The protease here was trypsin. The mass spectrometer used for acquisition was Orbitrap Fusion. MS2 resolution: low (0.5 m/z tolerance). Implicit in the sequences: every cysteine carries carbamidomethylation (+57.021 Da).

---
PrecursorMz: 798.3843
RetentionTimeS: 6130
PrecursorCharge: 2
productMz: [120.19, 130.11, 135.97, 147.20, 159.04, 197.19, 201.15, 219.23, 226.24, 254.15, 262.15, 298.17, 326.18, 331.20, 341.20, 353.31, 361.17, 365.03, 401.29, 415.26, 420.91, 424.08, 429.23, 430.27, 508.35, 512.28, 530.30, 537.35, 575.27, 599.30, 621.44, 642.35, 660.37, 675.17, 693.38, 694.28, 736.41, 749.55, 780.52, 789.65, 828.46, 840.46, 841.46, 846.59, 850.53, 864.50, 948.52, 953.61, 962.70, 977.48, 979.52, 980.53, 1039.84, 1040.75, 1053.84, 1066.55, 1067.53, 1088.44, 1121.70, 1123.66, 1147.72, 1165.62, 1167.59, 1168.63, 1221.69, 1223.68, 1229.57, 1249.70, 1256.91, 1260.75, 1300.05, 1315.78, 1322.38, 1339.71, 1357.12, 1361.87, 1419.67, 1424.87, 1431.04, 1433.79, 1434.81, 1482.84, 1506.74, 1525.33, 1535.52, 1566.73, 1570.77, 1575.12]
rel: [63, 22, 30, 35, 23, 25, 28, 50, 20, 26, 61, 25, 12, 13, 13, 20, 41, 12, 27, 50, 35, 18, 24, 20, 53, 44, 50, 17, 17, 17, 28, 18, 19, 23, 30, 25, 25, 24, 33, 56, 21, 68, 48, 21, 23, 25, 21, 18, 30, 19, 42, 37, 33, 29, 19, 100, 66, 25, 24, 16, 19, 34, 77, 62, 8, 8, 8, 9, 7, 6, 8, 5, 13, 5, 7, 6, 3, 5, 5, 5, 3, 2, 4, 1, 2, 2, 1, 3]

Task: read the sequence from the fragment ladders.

In neutral form, the 2+ precursor at m/z 798.3843 has a mass of 1594.754 Da.

y ladder, starting at 19.018 for water plus a proton, read from the C-terminus:
y1 147.20: +128.18 = K/Q
y2 262.15: +114.95 = D
y3 361.17: +99.02 = V
y4 508.35: +147.18 = F
y5 621.44: +113.09 = L/I
y6 736.41: +114.97 = D
y7 864.50: +128.09 = K/Q
y8 979.52: +115.02 = D
y9 1066.55: +87.03 = S
y10 1167.59: +101.04 = T
From the last y ion up to MH+: 428.17 = an open gap

b ladder as read from the N-terminus, with a proton (1.007) as the base:
b? 429.23: +428.22 = an open gap
b? 530.30: +101.07 = T
b? 1088.44: +558.14 = an open gap

What the steps support is [gap 428.22]TSD(K/Q)DLFVD(K/Q); they leave the rest open. Leu and Ile weigh the same, so both are written L.

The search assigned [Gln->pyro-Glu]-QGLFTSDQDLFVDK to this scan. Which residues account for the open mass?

428.22 Da is [Gln->pyro-Glu]-QGLF, whose residues add up to 428.206.
Its calculated mass is 1594.752 Da, and the precursor gives 1594.754.

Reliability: 99%
Assigned peaks:
120.19: imm F
130.11: y1-NH3
147.20: y1
254.15: a3
262.15: y2
361.17: y3
401.29: a4
429.23: b4
508.35: y4
512.28: b5-H2O
530.30: b5
575.27: y10-H2O++
599.30: b6-H2O
621.44: y5
736.41: y6
789.65: parent-H2O++
864.50: y7
979.52: y8
1066.55: y9
1067.53: y9 isotope
1088.44: b10
1167.59: y10
1168.63: y10 isotope